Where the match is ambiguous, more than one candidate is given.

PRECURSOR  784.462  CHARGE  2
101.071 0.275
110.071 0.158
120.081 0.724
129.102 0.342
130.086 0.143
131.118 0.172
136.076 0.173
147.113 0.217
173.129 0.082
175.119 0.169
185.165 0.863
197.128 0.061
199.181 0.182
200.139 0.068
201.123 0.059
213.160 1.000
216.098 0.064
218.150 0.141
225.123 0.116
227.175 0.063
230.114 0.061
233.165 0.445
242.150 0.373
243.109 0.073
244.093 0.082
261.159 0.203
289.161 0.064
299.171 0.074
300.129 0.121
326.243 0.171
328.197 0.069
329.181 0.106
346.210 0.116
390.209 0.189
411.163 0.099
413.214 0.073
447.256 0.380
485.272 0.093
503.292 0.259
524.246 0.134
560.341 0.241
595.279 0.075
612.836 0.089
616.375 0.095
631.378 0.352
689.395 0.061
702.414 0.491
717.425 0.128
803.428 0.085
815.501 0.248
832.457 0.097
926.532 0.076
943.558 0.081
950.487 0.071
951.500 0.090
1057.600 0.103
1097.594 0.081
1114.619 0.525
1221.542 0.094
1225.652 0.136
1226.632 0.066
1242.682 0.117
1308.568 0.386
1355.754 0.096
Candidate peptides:
1) IVLQGNQLAALTQAK | 0.99
Molecular formula: C69H122N20O21
Intensity explained: 61%
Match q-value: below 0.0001
Protein match: Chromodomain-helicase-DNA-binding protein 8 (CHD8, Q9HCK8)
Protein's organism: Homo sapiens
Measured neutral mass: 1566.909 Da
Order not shown by the fragments: I1-V2
Interpreted peaks:
- y1, 147.113
- y2, 218.150
- y3, 346.210
- y4, 447.256
- y5, 560.341
- y6, 631.378
- y7, 702.414
- y8, 815.501
- y9, 943.558
- y10, 1057.600
- y11, 1114.619
- y12, 1242.682
- y13, 1355.754
- b2, 213.160
- b3, 326.243
- y1-H2O, 129.102
- y1-NH3, 130.086
- y2-H2O, 200.139
- y2-NH3, 201.123
- y3-H2O, 328.197
- y3-NH3, 329.181
- y9-NH3, 926.532
- y11-NH3, 1097.594
- y12-NH3, 1225.652
- y12-H2O++, 612.836
- a2, 185.165
- TQ internal, 230.114
- LQ internal, 242.150
- NQ internal, 243.109
- LQG internal, 299.171
- QGN internal, 300.129
- LQGN internal, 413.214
- Imm-Q, 101.071

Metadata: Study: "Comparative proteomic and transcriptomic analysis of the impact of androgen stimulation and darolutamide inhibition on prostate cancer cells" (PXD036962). Species sampled: Homo sapiens. Sample details: strain: VCaP; material: prostate cancer cell line. Digest: trypsin. Run on Q Exactive Plus, fragmented with HCD.